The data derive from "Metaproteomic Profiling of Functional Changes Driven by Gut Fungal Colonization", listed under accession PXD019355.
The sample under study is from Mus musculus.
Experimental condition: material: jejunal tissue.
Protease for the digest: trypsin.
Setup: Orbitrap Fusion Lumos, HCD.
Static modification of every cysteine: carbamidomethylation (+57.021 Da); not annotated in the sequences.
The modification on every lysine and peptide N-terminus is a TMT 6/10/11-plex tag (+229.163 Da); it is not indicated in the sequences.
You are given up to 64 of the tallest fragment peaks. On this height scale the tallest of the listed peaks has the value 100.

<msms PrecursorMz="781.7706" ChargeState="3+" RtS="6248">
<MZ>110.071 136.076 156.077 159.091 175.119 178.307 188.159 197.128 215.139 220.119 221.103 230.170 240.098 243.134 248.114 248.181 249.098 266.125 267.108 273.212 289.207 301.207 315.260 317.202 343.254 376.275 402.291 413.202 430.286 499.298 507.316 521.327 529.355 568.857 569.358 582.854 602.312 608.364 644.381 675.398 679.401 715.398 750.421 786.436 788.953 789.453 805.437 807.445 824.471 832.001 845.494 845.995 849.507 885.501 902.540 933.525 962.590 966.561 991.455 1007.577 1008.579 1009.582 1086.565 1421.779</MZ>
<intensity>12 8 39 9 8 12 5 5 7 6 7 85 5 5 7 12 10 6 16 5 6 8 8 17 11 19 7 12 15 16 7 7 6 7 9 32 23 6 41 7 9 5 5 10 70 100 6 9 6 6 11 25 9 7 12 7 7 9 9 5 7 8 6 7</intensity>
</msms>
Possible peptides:
  SIVDYKPSLDLLEQQH 0.99
Monoisotopic mass: 2342.2888 Da
Precursor error: +0.5 ppm
Share of listed intensity explained: 56%
Bond coverage: 10 of 15
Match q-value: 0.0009
From protein: Alpha-actinin-4 (Actn4, P57780)
Residues: 697-712
Taxon: Mus musculus
Observed mass: 2342.290 Da
Cleavage: one end was not made by the enzyme
Matched peaks: 110.07 [H immonium], 136.08 [Y immonium], 156.08 [y(1)], 230.17 [whole tag], 266.13 [y(2)-H2O], 267.11 [y(2)-NH3], 289.21 [a(1)], 317.20 [b(1)], 402.29 [a(2)], 413.20 [internal-PSLD], 430.29 [b(2)], 529.36 [b(3)], 582.85 [b(6)^2], 644.38 [b(4)], 788.95 [b(10)^2], 789.45 [b(10)^2+i], 807.45 [b(5)], 845.49 [b(11)^2], 966.56 [b(13)^2]